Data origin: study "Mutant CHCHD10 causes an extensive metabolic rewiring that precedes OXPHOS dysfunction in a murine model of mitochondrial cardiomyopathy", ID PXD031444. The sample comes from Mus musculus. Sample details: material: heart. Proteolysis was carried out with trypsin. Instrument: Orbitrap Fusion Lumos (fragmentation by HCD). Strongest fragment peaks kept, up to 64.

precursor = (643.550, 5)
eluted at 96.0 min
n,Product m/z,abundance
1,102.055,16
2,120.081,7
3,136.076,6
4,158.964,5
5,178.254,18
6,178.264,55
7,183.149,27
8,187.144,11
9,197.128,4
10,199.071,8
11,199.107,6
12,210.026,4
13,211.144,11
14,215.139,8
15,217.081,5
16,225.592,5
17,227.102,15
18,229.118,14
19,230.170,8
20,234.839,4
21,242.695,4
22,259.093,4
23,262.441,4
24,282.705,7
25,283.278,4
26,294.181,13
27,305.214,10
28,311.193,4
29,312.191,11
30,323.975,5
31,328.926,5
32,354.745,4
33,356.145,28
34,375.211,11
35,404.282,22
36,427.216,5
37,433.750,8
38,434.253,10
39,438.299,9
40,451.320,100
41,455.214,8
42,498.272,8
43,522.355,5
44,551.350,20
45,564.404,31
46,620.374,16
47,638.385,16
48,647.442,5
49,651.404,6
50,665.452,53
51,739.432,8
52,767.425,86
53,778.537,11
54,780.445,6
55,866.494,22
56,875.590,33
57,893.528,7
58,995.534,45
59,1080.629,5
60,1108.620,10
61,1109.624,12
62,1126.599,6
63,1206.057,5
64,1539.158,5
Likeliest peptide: (tmtpro)-VFSEVELVSNNM(ox)QSPEEVPITLK(tmtpro) [almost certain]
Mods: a TMTpro tag on the N-terminus, oxidation on M12 and a TMTpro tag on K23
Theoretical neutral mass: 3212.7136 Da
Share of listed intensity explained: 77%
Observed mass: 3212.714 Da
Residues whose order the peaks leave open: V8-V18
Peak annotations:
- y1, 451.32
- y2, 564.40
- y2^2, 282.71
- y3, 665.45
- y4, 778.54
- y5, 875.59
- y5^2, 438.30
- b1, 404.28
- b2, 551.35
- b3, 638.39
- b4, 767.43
- b5, 866.49
- b6, 995.53
- b7, 1108.62
- y3-H2O, 647.44
- b3-H2O, 620.37
- a4, 739.43
- a7, 1080.63
- int. PI-CO, 183.15
- int. IT-CO, 187.14
- int. VP, 197.13
- int. SE-H2O, 199.07
- int. PE-CO, 199.11
- int. PI, 211.14
- int. IT, 215.14
- int. SE, 217.08
- int. PE, 227.10
- int. EV, 229.12
- int. EE, 259.09
- int. PIT-H2O, 294.18
- int. PIT, 312.19
- int. PEE, 356.15
- int. PEEV, 455.21
- imm. E, 102.06
- imm. F, 120.08
- tag ion, 305.21
- b7 isotope, 1109.62